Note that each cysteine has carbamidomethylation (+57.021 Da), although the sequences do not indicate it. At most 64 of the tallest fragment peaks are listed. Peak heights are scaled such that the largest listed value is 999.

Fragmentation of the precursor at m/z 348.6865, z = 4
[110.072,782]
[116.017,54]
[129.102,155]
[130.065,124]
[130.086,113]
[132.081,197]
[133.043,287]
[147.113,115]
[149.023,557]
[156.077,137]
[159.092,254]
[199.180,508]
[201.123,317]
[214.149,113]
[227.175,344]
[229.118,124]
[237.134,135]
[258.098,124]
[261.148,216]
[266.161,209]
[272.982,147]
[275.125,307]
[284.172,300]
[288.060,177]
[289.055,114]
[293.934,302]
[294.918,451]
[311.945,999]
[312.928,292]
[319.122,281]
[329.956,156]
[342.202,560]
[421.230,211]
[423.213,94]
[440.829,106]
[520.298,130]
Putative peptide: LLDIACWVHHK [99%]
PTMs: only the fixed ones
Calculated mass: 1390.7180 Da
Share of listed intensity explained: 43%
Cleavages seen: 6 of 10
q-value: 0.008
Protein match: Cathepsin D (Ctsd, P24268)
Organism: Rattus norvegicus
Neutral mass: 1390.717 Da
Residues the ladder does not order: I4-W7
Matched peaks:
mz,ion
147.11,y1
284.17,y2
421.23,y3
520.30,y4
227.18,b2
342.20,b3
129.10,y1-H2O
130.09,y1-NH3
266.16,y2-H2O
199.18,a2
423.21,int. WVH
110.07,Imm-H
133.04,Imm-C(cam)
159.09,Imm-W

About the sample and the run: The sample material stems from Rattus norvegicus. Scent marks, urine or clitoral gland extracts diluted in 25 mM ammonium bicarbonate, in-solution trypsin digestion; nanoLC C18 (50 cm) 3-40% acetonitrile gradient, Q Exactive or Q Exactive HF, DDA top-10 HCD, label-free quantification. Conditions of this sample: method: nanoLC-MS/MS, data-dependent acquisition, label-free. Cleaved with trypsin.